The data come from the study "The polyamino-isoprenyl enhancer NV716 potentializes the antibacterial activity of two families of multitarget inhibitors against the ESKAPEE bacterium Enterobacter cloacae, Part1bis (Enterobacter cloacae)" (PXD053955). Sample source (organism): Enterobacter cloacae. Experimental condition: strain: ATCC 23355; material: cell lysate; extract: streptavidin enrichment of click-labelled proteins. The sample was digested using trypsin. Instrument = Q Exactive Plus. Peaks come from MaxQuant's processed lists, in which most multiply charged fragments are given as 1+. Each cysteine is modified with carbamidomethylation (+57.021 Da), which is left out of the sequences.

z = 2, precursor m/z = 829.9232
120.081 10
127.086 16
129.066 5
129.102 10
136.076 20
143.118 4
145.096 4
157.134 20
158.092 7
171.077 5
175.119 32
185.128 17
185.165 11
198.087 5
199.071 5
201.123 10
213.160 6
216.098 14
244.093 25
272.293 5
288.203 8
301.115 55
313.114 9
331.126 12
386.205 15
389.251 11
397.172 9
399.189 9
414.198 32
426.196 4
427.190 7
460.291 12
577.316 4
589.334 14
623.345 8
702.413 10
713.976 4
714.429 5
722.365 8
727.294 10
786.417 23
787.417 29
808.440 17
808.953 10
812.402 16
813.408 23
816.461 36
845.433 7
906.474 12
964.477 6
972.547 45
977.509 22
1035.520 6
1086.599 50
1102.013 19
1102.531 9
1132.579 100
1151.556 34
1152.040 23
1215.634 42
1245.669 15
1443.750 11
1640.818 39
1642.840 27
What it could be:
  QSDLENGVNLEATIR [secure, 99%]
Elemental formula: C68H115N21O27
Calculated mass: 1657.8271 Da
Error: +2.8 ppm
Explained intensity: 39%
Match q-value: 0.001
Peptide ends: one end was not made by the enzyme
Order not shown by the fragments: Q1-S2, G7-V8
Fragment matches:
120.081 10 unknown
127.086 16 unknown
129.066 5 unknown
129.102 10 unknown
136.076 20 unknown
143.118 4 unknown
145.096 4 unknown
157.134 20 unknown
158.092 7 y_1-NH3
171.077 5 unknown
175.119 32 y_1
185.128 17 unknown
185.165 11 unknown
198.087 5 b_2-H2O
199.071 5 b_2-NH3
201.123 10 unknown
213.160 6 unknown
216.098 14 b_2
244.093 25 unknown
272.293 5 unknown
288.203 8 y_2
301.115 55 internal ENG
313.114 9 b_3-H2O
331.126 12 b_3
386.205 15 unknown
389.251 11 y_3
397.172 9 unknown
399.189 9 unknown
414.198 32 internal LENG
426.196 4 b_4-H2O
427.190 7 unknown
460.291 12 y_4
577.316 4 unknown
589.334 14 y_5
623.345 8 unknown
702.413 10 y_6
713.976 4 unknown
714.429 5 unknown
722.365 8 unknown
727.294 10 b_7-NH3
786.417 23 unknown
787.417 29 unknown
808.440 17 unknown
808.953 10 unknown
812.402 16 unknown
813.408 23 unknown
816.461 36 y_7
845.433 7 unknown
906.474 12 unknown
964.477 6 unknown
972.547 45 y_9
977.509 22 unknown
1035.520 6 unknown
1086.599 50 y_10
1102.013 19 unknown
1102.531 9 unknown
1132.579 100 unknown
1151.556 34 unknown
1152.040 23 unknown
1215.634 42 y_11
1245.669 15 unknown
1443.750 11 y_13
1640.818 39 unknown
1642.840 27 unknown